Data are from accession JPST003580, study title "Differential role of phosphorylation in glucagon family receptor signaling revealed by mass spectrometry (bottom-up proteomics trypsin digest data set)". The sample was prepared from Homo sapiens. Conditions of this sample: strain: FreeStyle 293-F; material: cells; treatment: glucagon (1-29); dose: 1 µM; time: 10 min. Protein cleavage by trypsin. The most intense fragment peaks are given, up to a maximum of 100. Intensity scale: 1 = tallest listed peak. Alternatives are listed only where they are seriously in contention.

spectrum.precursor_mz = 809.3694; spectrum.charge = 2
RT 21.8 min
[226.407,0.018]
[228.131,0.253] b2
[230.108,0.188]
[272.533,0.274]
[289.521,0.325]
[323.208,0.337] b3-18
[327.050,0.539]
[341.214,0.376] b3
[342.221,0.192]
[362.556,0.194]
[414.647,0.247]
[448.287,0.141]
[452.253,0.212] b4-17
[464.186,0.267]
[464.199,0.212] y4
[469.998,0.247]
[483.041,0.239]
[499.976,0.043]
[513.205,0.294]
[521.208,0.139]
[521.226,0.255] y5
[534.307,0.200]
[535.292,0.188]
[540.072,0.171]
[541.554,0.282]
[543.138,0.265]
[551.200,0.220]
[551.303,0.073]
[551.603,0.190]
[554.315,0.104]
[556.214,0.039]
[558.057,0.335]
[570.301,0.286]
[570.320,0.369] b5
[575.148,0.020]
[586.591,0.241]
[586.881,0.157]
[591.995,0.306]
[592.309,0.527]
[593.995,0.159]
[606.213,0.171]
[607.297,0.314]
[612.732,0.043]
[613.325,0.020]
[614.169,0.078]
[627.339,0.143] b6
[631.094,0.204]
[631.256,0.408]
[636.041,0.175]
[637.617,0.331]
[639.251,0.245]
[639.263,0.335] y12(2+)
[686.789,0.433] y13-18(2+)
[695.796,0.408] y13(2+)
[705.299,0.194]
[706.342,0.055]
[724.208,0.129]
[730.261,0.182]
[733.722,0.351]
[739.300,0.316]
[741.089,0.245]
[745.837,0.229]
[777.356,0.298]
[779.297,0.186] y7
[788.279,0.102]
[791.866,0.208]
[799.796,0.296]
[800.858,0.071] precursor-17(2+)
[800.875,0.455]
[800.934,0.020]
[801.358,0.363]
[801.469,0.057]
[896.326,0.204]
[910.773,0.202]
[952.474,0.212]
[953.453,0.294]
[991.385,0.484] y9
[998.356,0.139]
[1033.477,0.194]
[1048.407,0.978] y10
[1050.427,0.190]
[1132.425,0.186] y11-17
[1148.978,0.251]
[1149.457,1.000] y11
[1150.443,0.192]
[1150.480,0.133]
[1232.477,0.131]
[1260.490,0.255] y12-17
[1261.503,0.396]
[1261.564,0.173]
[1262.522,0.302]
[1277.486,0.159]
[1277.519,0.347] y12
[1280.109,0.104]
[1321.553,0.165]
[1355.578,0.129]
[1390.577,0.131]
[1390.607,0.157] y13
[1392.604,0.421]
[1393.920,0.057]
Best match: QVIQTGPDEEGSDDK - confident
Elemental formula: C65H104N18O30 | Calculated monoisotopic mass: 1616.7166 Da | Error: +4.7 ppm | Share of listed intensity explained: 29% | Bond coverage: 8 of 14 | Source protein: Importin-7 (IPO7, O95373) | Position in protein: 590-604 | Organism: Homo sapiens | Specificity: one end was not made by the enzyme | Residues whose order the peaks leave open: Q1-V2, P7-D8, S12-K15